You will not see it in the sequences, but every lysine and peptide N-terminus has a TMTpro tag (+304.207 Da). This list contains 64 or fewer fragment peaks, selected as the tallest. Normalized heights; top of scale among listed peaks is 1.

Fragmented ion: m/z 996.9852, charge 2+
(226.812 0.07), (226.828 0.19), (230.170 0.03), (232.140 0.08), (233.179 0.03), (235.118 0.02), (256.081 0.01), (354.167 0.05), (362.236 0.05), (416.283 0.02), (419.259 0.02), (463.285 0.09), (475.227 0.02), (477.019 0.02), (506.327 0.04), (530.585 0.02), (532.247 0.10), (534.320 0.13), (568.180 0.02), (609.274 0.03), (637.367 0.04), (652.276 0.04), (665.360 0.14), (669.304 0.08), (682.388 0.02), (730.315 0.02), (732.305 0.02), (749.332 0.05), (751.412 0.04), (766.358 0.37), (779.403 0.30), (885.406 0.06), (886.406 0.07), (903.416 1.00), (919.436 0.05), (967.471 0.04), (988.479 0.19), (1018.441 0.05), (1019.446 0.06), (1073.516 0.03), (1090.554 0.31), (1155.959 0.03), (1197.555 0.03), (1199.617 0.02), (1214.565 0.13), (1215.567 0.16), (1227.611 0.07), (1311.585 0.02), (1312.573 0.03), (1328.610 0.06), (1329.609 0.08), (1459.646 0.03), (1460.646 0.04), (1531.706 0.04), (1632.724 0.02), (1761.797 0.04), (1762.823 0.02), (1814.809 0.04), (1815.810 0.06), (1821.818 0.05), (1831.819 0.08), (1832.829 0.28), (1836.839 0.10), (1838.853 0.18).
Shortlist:
* GTAMNPVDHPHGGGEGR | high
Modifications: only the fixed ones
Calculated monoisotopic mass: 1991.9556 Da
Precursor error: +0.1 ppm
Matched intensity: 69%
Neutral mass: 1991.956 Da
Fragment annotation: 232.140 (y(2)), 235.118 (internal HP), 362.236 (b(1)), 463.285 (b(2)), 475.227 (y(5)), 506.327 (a(3)), 532.247 (y(6)), 534.320 (b(3)), 637.367 (a(4)), 652.276 (y(7)-NH3), 665.360 (b(4)), 669.304 (y(7)), 749.332 (y(8)-NH3), 751.412 (a(5)), 766.358 (y(8)), 779.403 (b(5)), 885.406 (y(9)-H2O), 903.416 (y(9)), 988.479 (precursor-NH3^2), 1018.441 (y(10)), 1019.446 (y(10) isotope), 1073.516 (b(8)-NH3), 1090.554 (b(8)), 1199.617 (a(9)), 1214.565 (y(12)), 1215.567 (y(12) isotope), 1227.611 (b(9)), 1311.585 (y(13)-NH3), 1328.610 (y(13)), 1329.609 (y(13) isotope), 1459.646 (y(14)), 1460.646 (y(14) isotope)

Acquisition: Digestion of the proteins employed trypsin. The experiment used Orbitrap Fusion Lumos as its mass spectrometer.